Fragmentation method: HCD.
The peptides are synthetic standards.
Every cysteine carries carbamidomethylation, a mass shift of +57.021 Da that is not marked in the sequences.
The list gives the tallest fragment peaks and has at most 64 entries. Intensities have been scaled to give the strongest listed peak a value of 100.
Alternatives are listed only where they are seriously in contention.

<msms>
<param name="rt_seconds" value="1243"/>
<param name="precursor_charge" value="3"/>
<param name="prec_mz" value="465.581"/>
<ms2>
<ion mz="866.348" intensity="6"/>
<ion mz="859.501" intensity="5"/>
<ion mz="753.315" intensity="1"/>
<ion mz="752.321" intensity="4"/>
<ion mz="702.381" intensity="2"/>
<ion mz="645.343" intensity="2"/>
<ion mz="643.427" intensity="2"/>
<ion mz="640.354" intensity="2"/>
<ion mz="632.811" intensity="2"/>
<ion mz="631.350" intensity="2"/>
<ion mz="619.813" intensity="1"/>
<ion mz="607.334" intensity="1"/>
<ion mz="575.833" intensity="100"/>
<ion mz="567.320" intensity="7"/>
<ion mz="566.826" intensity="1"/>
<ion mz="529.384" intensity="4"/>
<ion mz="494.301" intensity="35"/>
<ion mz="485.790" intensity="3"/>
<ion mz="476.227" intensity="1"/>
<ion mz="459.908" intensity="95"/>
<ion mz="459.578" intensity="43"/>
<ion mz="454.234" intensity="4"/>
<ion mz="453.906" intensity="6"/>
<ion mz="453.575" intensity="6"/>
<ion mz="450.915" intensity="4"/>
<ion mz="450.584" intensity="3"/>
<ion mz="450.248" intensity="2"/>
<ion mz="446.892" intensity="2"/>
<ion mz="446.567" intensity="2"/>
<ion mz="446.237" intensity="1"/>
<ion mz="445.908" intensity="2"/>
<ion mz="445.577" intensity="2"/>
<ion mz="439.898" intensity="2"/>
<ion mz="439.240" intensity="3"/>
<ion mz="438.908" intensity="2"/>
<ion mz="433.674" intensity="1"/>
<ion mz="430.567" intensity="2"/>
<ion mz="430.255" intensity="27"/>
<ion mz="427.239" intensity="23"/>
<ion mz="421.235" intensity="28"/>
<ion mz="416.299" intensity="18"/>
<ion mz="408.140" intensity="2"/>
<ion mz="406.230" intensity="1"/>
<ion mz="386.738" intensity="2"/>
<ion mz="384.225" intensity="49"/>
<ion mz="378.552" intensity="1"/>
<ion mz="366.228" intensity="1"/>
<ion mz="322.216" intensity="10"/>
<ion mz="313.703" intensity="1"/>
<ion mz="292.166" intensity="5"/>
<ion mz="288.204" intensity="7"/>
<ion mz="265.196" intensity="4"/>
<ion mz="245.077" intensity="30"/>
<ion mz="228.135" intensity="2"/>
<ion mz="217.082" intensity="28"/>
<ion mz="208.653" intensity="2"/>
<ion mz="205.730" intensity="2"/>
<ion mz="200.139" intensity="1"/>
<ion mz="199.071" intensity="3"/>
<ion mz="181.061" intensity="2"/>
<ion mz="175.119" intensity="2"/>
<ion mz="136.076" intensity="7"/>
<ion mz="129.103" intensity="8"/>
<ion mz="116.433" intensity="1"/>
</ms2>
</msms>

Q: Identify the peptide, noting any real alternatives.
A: DEYKSENIKLR
Probability correct: 99%
Runners-up: none

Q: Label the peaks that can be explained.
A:
136.076,imm(Y)
175.119,y1
200.139,y3-NH3^2+
208.653,y3^2+
217.082,a2
228.135,internal NI
245.077,b2
265.196,y4^2+
288.204,y2
292.166,internal YK
313.703,y5-NH3^2+
322.216,y5^2+
384.225,y9^3+
386.738,y6^2+
408.140,b3
416.299,y3
427.239,y10^3+
430.255,y7^2+
459.578,parent-H2O^3+
459.908,parent-NH3^3+
485.790,y8-NH3^2+
494.301,y8^2+
529.384,y4
566.826,y9-H2O^2+
567.320,y9-NH3^2+
575.833,y9^2+
631.350,y10-H2O^2+
640.354,y10^2+
643.427,y5
859.501,y7
866.348,b7